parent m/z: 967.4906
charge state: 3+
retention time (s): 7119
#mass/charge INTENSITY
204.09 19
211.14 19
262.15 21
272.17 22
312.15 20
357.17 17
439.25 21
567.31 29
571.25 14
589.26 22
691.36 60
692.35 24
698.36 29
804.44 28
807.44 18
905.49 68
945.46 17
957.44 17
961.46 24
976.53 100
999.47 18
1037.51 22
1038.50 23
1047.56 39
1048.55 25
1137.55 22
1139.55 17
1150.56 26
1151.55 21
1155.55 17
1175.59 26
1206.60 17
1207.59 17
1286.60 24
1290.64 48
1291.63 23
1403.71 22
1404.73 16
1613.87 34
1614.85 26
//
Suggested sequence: EAGVTMPVDVGVMPILDQAATINMALSR picked at isotope +1
Chance of being right: 85%
Monoisotopic mass: 2898.4653 Da
Explained intensity: 64%
Backbone bonds with an ion: 13 of 27
Precursor neutral mass: 2899.450 Da (M+1 peak)
Order not fixed by the main ion series: E1-V4, T5-M6, P7-V10, G11-V12, P14-I15, D17-Q18, N23-L26, S27-R28
Peaks accounted for: 211.14 = internal-PI; 262.15 = y2; 312.15 = internal-PVD; 357.17 = b4; 439.25 = internal-PILD; 567.31 = internal-PILDQ; 571.25 = b6-H2O; 589.26 = b6; 691.36 = y6; 804.44 = y7; 807.44 = y15 2+; 905.49 = y8; 976.53 = y9; 999.47 = b10; 1038.50 = b11-H2O; 1047.56 = y10; 1137.55 = b12-H2O; 1155.55 = b12; 1286.60 = b13; 1290.64 = y12; 1403.71 = y13; 1613.87 = y15

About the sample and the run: Digestion: trypsin.